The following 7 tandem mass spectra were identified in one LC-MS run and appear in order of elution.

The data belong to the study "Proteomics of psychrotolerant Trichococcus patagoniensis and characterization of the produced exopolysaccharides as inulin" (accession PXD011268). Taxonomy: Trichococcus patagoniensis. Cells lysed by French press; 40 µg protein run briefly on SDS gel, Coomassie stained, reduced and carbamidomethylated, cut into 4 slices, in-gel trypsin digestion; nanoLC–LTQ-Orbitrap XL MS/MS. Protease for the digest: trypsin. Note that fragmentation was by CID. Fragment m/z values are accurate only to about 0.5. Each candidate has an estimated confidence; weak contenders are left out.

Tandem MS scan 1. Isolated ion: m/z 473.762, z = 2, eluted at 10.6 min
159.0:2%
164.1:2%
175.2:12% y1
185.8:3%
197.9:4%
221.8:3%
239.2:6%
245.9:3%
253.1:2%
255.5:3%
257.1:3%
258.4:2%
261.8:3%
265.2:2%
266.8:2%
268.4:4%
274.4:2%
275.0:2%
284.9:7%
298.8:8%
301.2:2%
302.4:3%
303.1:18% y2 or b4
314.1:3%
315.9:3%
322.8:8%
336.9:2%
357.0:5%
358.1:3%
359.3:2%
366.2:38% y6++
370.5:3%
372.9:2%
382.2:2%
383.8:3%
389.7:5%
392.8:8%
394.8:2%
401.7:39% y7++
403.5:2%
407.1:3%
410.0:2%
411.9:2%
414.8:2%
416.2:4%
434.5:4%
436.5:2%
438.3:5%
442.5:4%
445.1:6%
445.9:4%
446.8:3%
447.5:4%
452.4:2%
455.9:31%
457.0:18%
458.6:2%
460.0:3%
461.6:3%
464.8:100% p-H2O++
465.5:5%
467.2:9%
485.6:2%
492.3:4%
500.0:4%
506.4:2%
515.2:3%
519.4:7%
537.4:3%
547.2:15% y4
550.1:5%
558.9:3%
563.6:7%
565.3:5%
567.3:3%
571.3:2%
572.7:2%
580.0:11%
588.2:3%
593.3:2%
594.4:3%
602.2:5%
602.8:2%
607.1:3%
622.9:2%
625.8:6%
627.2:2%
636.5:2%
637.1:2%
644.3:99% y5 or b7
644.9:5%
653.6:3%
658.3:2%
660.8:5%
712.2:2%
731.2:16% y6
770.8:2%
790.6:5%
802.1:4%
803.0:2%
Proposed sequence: GSASPIMKR
Confidence in the match: secure
Other possibilities: none in contention

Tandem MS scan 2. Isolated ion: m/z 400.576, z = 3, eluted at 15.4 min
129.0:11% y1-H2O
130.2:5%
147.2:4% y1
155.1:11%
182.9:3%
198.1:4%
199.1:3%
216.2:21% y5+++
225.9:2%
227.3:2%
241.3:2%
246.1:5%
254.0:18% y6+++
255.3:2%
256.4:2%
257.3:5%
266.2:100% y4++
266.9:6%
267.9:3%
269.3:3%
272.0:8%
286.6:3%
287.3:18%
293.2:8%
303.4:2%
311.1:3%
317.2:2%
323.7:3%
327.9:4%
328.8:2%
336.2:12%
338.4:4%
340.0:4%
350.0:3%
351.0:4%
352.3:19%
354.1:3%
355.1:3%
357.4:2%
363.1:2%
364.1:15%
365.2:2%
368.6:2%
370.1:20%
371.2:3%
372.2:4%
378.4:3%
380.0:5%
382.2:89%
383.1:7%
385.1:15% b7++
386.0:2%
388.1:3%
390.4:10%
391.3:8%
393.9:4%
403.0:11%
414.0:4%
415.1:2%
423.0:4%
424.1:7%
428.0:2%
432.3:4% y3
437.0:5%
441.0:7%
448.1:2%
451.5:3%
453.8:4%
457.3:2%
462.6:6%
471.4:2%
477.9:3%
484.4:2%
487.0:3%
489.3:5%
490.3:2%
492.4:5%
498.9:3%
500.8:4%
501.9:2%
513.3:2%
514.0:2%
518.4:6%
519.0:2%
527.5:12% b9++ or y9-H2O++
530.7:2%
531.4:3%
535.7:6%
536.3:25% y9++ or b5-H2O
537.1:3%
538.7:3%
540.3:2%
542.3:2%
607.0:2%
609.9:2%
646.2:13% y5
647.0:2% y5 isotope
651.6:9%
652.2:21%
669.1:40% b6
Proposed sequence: KAQLIDVREK
Confidence in the match: secure
Other possibilities: none in contention

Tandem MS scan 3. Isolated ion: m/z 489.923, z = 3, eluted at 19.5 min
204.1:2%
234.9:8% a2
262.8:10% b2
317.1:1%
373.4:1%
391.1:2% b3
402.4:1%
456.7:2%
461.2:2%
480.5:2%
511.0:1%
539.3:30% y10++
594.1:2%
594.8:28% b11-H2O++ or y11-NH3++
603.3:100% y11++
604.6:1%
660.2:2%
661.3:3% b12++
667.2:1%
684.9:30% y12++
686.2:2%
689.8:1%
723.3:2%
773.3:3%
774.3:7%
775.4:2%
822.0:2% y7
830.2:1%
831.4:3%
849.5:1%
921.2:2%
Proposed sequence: VYQGVVVSDKMDK
Confidence in the match: secure
Other possibilities: none in contention

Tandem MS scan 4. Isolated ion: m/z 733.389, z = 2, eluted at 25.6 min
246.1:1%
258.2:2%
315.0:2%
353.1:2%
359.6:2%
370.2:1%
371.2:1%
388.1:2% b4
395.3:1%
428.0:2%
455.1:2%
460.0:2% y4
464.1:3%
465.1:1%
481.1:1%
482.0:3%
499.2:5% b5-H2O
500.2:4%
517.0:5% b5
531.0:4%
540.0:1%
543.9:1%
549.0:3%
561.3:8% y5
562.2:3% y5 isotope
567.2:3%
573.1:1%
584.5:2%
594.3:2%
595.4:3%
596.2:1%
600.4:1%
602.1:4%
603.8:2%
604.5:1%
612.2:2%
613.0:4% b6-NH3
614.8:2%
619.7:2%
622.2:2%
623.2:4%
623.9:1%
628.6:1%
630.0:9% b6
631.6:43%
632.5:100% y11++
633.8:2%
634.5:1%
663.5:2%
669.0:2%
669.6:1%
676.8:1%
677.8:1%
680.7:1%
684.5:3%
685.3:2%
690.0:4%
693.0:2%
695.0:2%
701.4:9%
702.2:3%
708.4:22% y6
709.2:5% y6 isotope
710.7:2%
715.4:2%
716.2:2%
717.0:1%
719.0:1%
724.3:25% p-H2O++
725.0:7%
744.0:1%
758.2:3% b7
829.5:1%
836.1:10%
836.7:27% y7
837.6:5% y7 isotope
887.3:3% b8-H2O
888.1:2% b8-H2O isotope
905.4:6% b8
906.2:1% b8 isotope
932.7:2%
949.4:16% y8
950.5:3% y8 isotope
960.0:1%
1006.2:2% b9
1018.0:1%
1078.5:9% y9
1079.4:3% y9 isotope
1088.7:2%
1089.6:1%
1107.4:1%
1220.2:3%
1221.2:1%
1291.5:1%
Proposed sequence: SDGQEIKFTTIAR
Confidence in the match: secure
Other possibilities: none in contention

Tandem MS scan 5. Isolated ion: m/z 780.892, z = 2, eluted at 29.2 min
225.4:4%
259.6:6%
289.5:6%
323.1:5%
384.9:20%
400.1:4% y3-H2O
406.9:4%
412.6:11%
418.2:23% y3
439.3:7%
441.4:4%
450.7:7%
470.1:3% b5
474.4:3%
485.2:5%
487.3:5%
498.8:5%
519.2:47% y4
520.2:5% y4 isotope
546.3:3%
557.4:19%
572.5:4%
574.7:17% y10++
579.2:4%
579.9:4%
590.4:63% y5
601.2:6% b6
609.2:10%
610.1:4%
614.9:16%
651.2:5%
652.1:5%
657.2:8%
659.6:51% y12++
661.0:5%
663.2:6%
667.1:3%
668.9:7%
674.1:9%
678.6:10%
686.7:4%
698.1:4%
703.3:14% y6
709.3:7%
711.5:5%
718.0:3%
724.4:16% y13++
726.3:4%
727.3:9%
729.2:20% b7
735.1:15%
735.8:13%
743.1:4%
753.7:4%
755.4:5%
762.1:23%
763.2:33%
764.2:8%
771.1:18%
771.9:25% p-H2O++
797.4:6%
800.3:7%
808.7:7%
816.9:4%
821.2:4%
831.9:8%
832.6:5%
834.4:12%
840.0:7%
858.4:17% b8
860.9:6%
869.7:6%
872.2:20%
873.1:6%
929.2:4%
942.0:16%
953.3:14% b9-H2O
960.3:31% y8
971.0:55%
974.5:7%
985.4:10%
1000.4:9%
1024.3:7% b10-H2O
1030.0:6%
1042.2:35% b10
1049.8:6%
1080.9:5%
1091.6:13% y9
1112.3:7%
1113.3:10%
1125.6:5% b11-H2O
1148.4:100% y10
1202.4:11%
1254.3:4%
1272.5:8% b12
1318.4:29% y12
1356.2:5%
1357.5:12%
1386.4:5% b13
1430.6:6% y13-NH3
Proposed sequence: IEGIGMQEIATENR
Confidence in the match: secure
Other possibilities: none in contention

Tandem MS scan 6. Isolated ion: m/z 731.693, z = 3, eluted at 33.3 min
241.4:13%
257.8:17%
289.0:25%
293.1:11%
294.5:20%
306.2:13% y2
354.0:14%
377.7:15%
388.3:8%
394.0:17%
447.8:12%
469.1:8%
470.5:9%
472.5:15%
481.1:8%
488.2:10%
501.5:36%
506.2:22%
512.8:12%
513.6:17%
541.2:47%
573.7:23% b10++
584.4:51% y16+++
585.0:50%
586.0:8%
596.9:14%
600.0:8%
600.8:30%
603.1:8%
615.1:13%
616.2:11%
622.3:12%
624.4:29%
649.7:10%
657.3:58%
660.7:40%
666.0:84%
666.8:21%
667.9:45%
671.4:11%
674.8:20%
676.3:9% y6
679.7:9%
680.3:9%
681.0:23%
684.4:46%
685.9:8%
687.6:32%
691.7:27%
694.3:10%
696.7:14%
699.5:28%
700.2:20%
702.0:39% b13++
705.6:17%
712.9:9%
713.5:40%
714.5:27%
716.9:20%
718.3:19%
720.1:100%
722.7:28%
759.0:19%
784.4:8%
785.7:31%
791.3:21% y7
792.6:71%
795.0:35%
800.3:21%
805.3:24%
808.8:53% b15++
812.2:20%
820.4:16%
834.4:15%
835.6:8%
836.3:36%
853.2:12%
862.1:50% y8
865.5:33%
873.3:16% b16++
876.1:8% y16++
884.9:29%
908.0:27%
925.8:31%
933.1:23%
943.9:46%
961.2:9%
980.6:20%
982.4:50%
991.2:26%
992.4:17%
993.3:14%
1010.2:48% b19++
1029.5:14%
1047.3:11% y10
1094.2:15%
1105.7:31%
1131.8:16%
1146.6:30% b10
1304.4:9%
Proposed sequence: EIAETKM[+15.9949]VDLNAADVEAAMR
Confidence in the match: secure
Other possibilities: none in contention

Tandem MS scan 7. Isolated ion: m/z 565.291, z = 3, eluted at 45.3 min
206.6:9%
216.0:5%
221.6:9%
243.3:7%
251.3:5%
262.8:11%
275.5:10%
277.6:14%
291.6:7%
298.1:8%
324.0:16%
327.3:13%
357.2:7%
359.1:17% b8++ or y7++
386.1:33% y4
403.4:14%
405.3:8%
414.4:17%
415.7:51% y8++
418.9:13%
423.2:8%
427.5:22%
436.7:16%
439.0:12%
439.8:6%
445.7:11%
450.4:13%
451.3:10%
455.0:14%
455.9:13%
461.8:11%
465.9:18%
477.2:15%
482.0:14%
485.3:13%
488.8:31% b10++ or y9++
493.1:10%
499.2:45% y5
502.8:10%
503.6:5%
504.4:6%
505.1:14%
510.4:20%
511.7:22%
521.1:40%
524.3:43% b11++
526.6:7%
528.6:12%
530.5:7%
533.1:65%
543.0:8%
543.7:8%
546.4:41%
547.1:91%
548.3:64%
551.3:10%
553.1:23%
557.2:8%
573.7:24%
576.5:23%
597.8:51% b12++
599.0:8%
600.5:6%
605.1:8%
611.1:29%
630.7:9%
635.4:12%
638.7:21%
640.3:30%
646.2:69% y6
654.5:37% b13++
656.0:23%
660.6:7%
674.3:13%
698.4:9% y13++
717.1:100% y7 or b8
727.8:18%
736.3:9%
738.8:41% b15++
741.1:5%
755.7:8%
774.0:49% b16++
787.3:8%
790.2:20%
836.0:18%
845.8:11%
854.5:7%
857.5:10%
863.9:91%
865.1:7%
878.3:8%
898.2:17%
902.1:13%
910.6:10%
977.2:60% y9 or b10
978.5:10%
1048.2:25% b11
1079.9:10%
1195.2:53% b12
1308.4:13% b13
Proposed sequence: AGLGM[+15.9949]VDGFLAM[+15.9949]LPAAK
Confidence in the match: probable
Other possibilities: none in contention